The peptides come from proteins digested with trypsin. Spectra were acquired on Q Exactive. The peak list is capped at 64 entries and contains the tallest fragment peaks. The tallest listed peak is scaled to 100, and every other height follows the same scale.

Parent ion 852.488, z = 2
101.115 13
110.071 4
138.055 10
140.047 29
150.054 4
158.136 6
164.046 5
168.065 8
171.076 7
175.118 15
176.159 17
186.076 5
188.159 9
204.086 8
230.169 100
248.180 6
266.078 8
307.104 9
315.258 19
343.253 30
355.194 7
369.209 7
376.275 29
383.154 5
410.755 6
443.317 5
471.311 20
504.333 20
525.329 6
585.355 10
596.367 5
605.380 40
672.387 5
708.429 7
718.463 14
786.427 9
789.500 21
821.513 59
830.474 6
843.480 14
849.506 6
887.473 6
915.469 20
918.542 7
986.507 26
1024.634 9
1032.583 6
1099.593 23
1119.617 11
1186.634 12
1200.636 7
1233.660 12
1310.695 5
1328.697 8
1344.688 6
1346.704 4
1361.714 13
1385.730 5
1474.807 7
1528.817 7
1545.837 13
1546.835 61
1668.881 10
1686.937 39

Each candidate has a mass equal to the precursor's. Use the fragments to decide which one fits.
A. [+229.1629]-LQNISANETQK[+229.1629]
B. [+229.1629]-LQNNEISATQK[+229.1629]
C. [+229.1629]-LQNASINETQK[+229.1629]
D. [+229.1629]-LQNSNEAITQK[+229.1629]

D, [+229.1629]-LQNSNEAITQK[+229.1629]. The matched b and y ions number 12 for A, 12 for B, 12 for C and 20 for D.

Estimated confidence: very strong
Interpreted peaks: 376.28 is y1 | 504.33 is y2 | 605.38 is y3 | 718.46 is y4 | 789.50 is y5 | 918.54 is y6 | 1032.58 is y7 | 1119.62 is y8 | 1233.66 is y9 | 1361.71 is y10 | 343.25 is b1 | 471.31 is b2 | 585.36 is b3 | 672.39 is b4 | 786.43 is b5 | 915.47 is b6 | 986.51 is b7 | 1099.59 is b8 | 1200.64 is b9 | 1328.70 is b10 | 1344.69 is y10-NH3 | 1310.70 is b10-H2O | 315.26 is a1 | 443.32 is a2 | 887.47 is a6 | 843.48 is parent-H2O++ | 230.17 is tag ion